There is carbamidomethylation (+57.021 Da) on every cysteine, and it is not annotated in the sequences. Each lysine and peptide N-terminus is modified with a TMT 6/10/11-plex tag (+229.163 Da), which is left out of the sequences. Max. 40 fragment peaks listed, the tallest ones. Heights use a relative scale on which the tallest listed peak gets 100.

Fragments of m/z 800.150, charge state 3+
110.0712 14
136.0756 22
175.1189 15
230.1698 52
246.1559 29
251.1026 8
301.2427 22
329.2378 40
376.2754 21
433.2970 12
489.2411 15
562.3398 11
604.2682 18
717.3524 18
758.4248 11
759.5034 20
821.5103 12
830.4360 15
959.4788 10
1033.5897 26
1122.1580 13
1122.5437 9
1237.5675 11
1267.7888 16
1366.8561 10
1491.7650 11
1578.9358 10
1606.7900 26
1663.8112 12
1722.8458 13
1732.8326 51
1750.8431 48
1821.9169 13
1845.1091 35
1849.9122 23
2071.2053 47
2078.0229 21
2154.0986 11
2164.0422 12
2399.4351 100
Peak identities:
mz,ion
376.28,y(1)
821.51,y(5)
1033.59,y(7)
329.24,b(1)
301.24,a(1)
230.17,cleaved tag
Top hit: VPEPGSIKVPDQGFIK
How sure: strong
Runners-up: none in contention
PTMs: only the fixed ones | Formula: C103[13C]12H187N22[15N]3O29 | Calculated monoisotopic mass: 2397.4240 Da | Bond coverage: 4 of 15 | Protein's organism: Homo sapiens | Neutral mass: 2397.428 Da | Stretches of unproven order: P2-V9, P10-D11, Q12-I15

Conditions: Organism: Homo sapiens. Sample conditions: material: esophageal biopsy; multiplexed: Barrett's esophagus, paired adjacent normal and non-Barrett's control biopsies. Proteins were digested with trypsin. MS/MS acquired on Q Exactive HF-X. The peak lists were processed by MaxQuant, which moves fragments of known charge to their 1+ m/z.